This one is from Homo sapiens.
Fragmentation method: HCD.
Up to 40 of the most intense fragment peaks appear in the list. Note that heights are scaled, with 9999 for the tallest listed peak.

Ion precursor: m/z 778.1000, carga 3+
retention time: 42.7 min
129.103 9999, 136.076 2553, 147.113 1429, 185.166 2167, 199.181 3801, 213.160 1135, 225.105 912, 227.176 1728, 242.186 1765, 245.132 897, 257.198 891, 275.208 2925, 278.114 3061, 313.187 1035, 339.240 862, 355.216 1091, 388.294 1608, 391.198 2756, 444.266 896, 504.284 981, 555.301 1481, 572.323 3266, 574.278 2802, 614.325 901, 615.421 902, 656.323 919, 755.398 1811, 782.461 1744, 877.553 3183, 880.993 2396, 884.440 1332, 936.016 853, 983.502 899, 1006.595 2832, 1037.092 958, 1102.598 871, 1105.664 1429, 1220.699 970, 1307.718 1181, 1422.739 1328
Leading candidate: KMLAQPLKDSDVEVYNIIKK (90%)
PTMs: none; Formula: C105H178N26O31S; Calculated mass: 2331.2872 Da; Matched intensity: 85%; Protein's organism: Homo sapiens
Interpreted peaks:
129.103 9999 "y1-18", 136.076 2553 "imm(Y)", 147.113 1429 "y1", 185.166 2167 "?", 199.181 3801 "internal II-28", 213.160 1135 "?", 225.105 912 "?", 227.176 1728 "internal II", 242.186 1765 "internal LK", 245.132 897 "internal ML", 257.198 891 "y2-18", 275.208 2925 "y2", 278.114 3061 "internal YN", 313.187 1035 "internal LAQ", 339.240 862 "internal PLK", 355.216 1091 "b3-18", 388.294 1608 "y3", 391.198 2756 "internal YNI", 444.266 896 "b4", 504.284 981 "b9-18^2", 555.301 1481 "b5-17", 572.323 3266 "b5", 574.278 2802 "?", 614.325 901 "b11^2", 615.421 902 "y5", 656.323 919 "internal PLKDSD", 755.398 1811 "?", 782.461 1744 "b7", 877.553 3183 "y7", 880.993 2396 "y15^2", 884.440 1332 "?", 936.016 853 "y16-18^2", 983.502 899 "?", 1006.595 2832 "y8", 1037.092 958 "y18^2", 1102.598 871 "y19^2", 1105.664 1429 "y9", 1220.699 970 "y10", 1307.718 1181 "y11", 1422.739 1328 "y12"